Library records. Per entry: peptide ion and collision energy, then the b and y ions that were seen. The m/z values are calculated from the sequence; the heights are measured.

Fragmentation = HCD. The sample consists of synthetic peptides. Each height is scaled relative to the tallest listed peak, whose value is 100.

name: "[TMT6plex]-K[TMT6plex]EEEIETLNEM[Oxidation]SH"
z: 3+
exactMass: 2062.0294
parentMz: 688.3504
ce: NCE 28
productMz: [156.077, 243.109, 294.218, 358.739, 390.144, 423.260, 487.782, 519.187, 544.324, 608.845, 633.230, 659.369, 715.911, 746.314, 772.932, 837.454, 847.361, 910.971, 954.487, 974.556, 976.404, 1216.682]
int: [100, 53, 5, 12, 12, 17, 35, 4, 21, 38, 6, 66, 56, 4, 63, 85, 5, 24, 28, 4, 3, 3]
ion: ["y1", "y2", "b1++", "b2++", "y3", "b3++", "b4++", "y4", "b5++", "b6++", "y5", "b7++", "b8++", "y6", "b9++", "b10++", "y7", "b11++", "b12++", "b4", "y8", "b6"]

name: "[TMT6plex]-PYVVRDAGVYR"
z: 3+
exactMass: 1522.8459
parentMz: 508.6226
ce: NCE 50
productMz: [175.119, 327.223, 338.182, 422.766, 437.251, 468.257, 480.279, 490.286, 494.272, 515.798, 517.791, 544.309, 565.309, 589.355, 599.322, 680.336, 688.423, 1087.610]
int: [100, 5, 14, 4, 4, 2, 12, 91, 17, 4, 2, 12, 60, 38, 3, 16, 9, 1]
ion: ["y1", "b1", "y2", "b5++", "y3", "y8++", "b6++", "b2", "y4", "b7++", "y9++", "b8++", "y5", "b3", "y10++", "y6", "b4", "b8"]

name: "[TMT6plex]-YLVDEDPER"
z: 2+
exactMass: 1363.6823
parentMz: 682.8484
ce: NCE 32
productMz: [175.119, 393.234, 401.214, 506.318, 516.241, 605.386, 645.284, 720.413, 760.311, 849.456, 859.379, 964.482, 972.463, 1190.578]
int: [18, 12, 100, 10, 3, 7, 10, 19, 2, 6, 3, 57, 4, 3]
ion: ["y1", "b1", "y3", "b2", "y4", "b3", "y5", "b4", "y6", "b5", "y7", "b6", "y8", "b8"]

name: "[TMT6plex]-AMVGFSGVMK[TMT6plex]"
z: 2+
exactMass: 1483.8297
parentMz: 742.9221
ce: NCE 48
productMz: [301.207, 376.276, 432.248, 507.316, 531.316, 588.338, 606.385, 663.406, 735.406, 750.438, 822.438, 879.460, 897.507, 954.528, 978.528]
int: [100, 25, 70, 18, 22, 25, 3, 6, 7, 6, 6, 8, 2, 3, 1]
ion: ["b1", "y1", "b2", "y2", "b3", "b4", "y3", "y4", "b5", "y5", "b6", "b7", "y6", "y7", "b8"]

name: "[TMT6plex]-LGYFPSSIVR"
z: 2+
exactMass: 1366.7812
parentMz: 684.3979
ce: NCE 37
productMz: [175.119, 274.187, 343.254, 387.271, 400.276, 474.303, 561.336, 563.339, 658.388, 710.407, 805.457, 807.460, 894.492, 968.520, 981.524, 1025.542, 1094.608, 1193.677]
int: [97, 8, 51, 5, 31, 6, 4, 62, 42, 100, 24, 3, 12, 12, 45, 76, 20, 20]
ion: ["y1", "y2", "b1", "y3", "b2", "y4", "y5", "b3", "y6", "b4", "y7", "b5", "b6", "y8", "b7", "y9", "b8", "b9"]

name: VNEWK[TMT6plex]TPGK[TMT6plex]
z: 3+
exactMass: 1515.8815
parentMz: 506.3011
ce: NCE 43
productMz: [214.119, 265.679, 343.161, 376.276, 433.297, 443.753, 494.831, 530.350, 587.871, 631.398, 652.392, 709.414]
int: [23, 14, 7, 34, 39, 1, 19, 100, 12, 16, 5, 2]
ion: ["b2", "y3++", "b3", "y1", "y2", "b5++", "y5++", "y3", "y6++", "y4", "y7++", "y8++"]

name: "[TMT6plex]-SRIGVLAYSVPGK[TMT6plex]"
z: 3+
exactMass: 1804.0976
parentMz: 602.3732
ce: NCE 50
productMz: [237.155, 265.679, 317.202, 322.208, 371.742, 376.276, 428.284, 433.297, 463.803, 473.303, 530.350, 545.335, 586.387, 588.851, 629.418, 716.450, 742.477, 855.561, 926.598, 1089.662, 1176.694, 1275.762]
int: [15, 12, 9, 16, 19, 51, 42, 97, 26, 11, 100, 6, 2, 1, 4, 3, 19, 15, 14, 2, 1, 3]
ion: ["b2++", "y3++", "b1", "b4++", "b5++", "y1", "b6++", "y2", "b7++", "b2", "y3", "b8++", "b3", "b9++", "y4", "y5", "b5", "b6", "b7", "b8", "b9", "b10"]

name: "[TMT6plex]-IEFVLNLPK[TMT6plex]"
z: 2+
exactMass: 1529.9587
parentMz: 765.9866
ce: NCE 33
productMz: [343.254, 376.276, 472.297, 473.328, 586.413, 619.365, 700.456, 718.434, 813.540, 831.518, 912.608, 945.561, 1058.645, 1059.676, 1188.719]
int: [27, 10, 30, 100, 15, 24, 21, 32, 24, 20, 8, 26, 26, 28, 10]
ion: ["b1", "y1", "b2", "y2", "y3", "b3", "y4", "b4", "y5", "b5", "y6", "b6", "b7", "y7", "y8"]

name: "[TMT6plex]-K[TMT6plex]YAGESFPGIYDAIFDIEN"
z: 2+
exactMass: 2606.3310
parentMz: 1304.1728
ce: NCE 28
productMz: [262.103, 375.187, 490.214, 587.428, 637.283, 698.387, 750.367, 750.491, 754.929, 836.461, 893.974, 929.493, 986.035, 1007.593, 1059.569, 1094.625, 1099.494, 1117.083, 1173.625, 1238.146, 1241.693, 1366.652, 1508.851, 1671.915, 1786.942, 1971.063]
int: [6, 4, 2, 8, 13, 4, 4, 4, 17, 11, 43, 60, 70, 9, 25, 8, 4, 100, 38, 43, 36, 9, 8, 2, 2, 2]
ion: ["y2", "y3", "y4", "b1", "y5", "b9++", "y6", "b2", "b10++", "b11++", "b12++", "b13++", "b14++", "b5", "b15++", "b6", "y9", "b16++", "b17++", "b18++", "b7", "y12", "b10", "b11", "b12", "b14"]

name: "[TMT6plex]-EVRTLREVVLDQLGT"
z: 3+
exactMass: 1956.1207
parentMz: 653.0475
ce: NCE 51
productMz: [120.066, 177.087, 307.695, 358.219, 359.213, 414.761, 458.281, 492.811, 557.333, 606.867, 614.382, 656.401, 712.943, 715.430, 770.456, 828.514]
int: [90, 26, 19, 17, 100, 7, 29, 33, 50, 31, 7, 33, 17, 7, 36, 19]
ion: ["y1", "y2", "b3++", "b4++", "b1", "b5++", "b2", "b6++", "b7++", "b8++", "b3", "b9++", "b10++", "b4", "b11++", "b5"]

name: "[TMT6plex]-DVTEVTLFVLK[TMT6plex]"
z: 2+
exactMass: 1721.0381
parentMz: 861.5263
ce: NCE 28
productMz: [345.197, 376.276, 444.266, 489.360, 545.313, 588.428, 674.356, 735.497, 773.424, 874.472, 949.628, 987.556, 1048.697, 1134.624, 1177.739, 1233.693, 1278.787, 1346.777, 1377.855]
int: [53, 100, 56, 89, 29, 57, 69, 77, 84, 50, 74, 52, 37, 37, 19, 48, 44, 27, 16]
ion: ["b1", "y1", "b2", "y2", "b3", "y3", "b4", "y4", "b5", "b6", "y6", "b7", "y7", "b8", "y8", "b9", "y9", "b10", "y10"]